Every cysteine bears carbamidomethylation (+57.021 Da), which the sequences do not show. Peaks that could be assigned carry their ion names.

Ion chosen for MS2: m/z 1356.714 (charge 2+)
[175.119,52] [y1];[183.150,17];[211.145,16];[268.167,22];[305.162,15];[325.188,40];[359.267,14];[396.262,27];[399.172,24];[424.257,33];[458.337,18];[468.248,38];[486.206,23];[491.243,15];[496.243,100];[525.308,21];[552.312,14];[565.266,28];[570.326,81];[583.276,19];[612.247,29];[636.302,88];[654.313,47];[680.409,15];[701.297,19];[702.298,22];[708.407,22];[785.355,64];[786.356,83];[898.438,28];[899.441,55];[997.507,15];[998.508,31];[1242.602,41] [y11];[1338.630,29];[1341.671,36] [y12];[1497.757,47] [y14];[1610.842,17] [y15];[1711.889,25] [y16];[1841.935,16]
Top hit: ALPLSNLYETLGVVGSTTTQLYTDR (confidence 0.90)
Cleavages seen: 6 of 24
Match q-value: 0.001
Source protein: Transforming growth factor-beta-induced protein ig-h3 (TGFBI, Q15582)
Location: 100-124
Protein's organism: Homo sapiens
Neutral mass: 2711.413 Da

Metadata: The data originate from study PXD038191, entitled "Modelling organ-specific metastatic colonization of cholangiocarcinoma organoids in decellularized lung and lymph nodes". Source organism: Homo sapiens. Conditions of this sample: material: decellularized lung tissue. The protease here was trypsin. Fragmentation: HCD; instrument: Orbitrap Fusion Lumos.